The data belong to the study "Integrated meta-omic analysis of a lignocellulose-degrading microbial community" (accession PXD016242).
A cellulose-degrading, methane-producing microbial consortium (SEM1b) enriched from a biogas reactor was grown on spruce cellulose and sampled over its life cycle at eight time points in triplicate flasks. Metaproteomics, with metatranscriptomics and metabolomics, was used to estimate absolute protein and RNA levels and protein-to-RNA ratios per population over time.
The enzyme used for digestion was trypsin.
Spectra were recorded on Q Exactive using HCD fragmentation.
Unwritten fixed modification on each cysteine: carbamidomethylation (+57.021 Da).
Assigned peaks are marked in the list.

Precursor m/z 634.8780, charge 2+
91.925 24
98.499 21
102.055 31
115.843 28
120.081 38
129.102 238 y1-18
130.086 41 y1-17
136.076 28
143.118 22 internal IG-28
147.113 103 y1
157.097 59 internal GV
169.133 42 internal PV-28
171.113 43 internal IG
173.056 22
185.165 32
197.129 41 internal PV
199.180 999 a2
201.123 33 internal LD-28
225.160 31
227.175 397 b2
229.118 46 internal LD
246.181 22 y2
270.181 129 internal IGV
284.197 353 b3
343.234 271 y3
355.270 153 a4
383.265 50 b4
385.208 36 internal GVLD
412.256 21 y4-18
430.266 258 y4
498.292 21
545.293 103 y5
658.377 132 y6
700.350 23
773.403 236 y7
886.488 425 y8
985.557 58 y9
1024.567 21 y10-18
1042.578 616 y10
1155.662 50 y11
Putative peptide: LIGVLDIDSPVK, probability 0.99
Modified residues: none
Chemical formula: C58H101N13O18
Precursor error: +2.1 ppm
Bond coverage: 11 of 11
Species: Thermoclostridium stercorarium
Residues the ladder does not order: none